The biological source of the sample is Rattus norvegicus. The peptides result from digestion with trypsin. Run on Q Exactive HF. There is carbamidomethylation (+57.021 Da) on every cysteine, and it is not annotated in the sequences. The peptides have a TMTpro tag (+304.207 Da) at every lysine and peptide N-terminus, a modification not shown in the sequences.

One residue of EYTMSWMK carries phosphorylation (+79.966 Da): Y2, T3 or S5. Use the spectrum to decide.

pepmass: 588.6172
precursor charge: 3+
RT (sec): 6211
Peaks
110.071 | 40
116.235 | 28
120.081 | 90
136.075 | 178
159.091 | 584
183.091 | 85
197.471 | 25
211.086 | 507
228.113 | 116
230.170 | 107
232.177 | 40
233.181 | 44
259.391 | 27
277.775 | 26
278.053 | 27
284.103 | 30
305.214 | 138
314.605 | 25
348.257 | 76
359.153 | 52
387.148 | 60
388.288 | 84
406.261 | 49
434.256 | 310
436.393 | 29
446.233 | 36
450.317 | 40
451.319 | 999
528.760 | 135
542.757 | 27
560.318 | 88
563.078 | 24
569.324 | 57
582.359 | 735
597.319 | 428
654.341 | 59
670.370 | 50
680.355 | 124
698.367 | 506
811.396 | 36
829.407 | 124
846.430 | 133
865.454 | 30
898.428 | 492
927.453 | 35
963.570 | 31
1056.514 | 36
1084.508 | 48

Ion(s) b3 at 698.367 and b4 at 829.407: match for S5, no match for T3. Fits S5, not Y2: b2 at 597.319, b3 at 698.367 and b4 at 829.407. Site assignment: S5 (EYTMS[+79.9663]WMK).

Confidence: high, 99%
Explained peaks: 136.075 Imm-Y | 159.091 Imm-W | 305.214 intact tag | 406.261 a1 | 434.256 b1 | 451.319 y1 | 569.324 a2 | 582.359 y2 | 597.319 b2 | 670.370 a3 | 680.355 b3-H2O | 698.367 b3 | 811.396 b4-H2O | 829.407 b4 | 898.428 b5-H3PO4 | 1084.508 b6-H3PO4